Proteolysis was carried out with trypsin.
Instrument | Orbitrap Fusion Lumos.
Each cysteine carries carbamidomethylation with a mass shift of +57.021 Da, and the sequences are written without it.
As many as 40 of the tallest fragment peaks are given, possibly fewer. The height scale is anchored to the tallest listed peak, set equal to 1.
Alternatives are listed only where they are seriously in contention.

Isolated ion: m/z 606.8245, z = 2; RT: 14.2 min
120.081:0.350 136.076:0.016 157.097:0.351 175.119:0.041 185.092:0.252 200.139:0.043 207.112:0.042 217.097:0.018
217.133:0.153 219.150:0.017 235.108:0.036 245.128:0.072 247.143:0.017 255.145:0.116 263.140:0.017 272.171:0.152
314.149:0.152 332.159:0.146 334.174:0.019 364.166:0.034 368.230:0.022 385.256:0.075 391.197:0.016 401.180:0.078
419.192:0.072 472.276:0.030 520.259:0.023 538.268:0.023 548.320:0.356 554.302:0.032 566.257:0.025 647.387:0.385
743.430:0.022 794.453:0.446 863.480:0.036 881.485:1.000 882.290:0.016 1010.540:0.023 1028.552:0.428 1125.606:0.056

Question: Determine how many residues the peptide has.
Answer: Residue count: 10.

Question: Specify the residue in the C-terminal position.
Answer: R, that is, arginine.

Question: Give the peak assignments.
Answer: 175.119: y1; 272.171: y2; 385.256: y3; 548.320: y4; 647.387: y5; 794.453: y6; 881.485: y7; 1028.552: y8; 1125.606: y9; 185.092: b2; 332.159: b3; 419.192: b4; 566.257: b5; 255.145: y2-NH3; 368.230: y3-NH3; 863.480: y7-H2O; 1010.540: y8-H2O; 554.302: y9-H2O++; 314.149: b3-H2O; 401.180: b4-H2O; 157.097: a2; 391.197: a4; 538.268: a5; 207.112: int(FS-CO); 217.097: int(FS-H2O); 217.133: int(PF-CO); 219.150: int(FV-CO); 235.108: int(FS); 245.128: int(PF); 247.143: int(FV); 263.140: int(VY); 334.174: int(SFV); 120.081: immonium F; 136.076: immonium Y

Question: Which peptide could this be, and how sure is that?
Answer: SPFSFVYLPR
Match probability: 99%
Other possibilities: n/a